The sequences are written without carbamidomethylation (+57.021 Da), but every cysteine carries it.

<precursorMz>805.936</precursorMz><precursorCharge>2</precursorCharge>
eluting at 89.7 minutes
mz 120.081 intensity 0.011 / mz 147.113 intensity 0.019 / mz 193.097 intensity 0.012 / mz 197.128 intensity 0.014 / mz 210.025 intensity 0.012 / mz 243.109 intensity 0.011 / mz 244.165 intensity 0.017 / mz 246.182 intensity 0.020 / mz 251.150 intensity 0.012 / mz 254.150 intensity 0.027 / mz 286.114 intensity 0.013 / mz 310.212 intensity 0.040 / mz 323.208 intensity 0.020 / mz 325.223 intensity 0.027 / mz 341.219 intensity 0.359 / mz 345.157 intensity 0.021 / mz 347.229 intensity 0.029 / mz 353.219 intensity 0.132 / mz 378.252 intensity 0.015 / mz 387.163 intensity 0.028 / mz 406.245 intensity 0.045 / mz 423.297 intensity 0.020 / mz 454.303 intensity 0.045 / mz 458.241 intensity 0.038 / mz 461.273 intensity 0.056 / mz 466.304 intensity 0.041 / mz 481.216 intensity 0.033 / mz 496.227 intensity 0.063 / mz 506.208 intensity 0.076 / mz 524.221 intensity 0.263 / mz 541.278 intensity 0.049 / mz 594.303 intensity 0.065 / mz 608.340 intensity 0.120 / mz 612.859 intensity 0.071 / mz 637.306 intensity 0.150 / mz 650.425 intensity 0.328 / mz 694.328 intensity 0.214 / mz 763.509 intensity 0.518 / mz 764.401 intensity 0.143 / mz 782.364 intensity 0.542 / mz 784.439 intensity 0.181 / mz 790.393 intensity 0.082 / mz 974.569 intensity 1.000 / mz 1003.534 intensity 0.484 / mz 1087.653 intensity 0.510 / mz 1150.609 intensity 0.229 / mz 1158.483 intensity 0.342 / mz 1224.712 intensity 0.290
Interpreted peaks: 147.11 y1 +K; 246.18 y2 +V; 347.23 y3 +T; 461.27 y4 +N; 608.34 y5 +F; 974.57 y9; 1087.65 y10 +L; 1224.71 y11 +H; 612.86 y11++; 286.11 b3 +[+43.0058]-GGQ; 387.16 b4 +T; 524.22 b5 +H; 637.31 b6 +L; 694.33 b7 +G; 1003.53 b10 +LPV; 1150.61 b11 +F; 506.21 b5-H2O; 790.39 b8-NH3; 496.23 a5; 197.13 int(PV); 251.15 int(HL); 310.21 int(LPV); 458.24 int(PVFN); 120.08 Imm-F
Leading candidate: [+43.0058]-GGQTHLGLPVFNTVK
Est. probability: 50%

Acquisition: Species: Homo sapiens. Protease for the digest: trypsin. MS used: Q Exactive.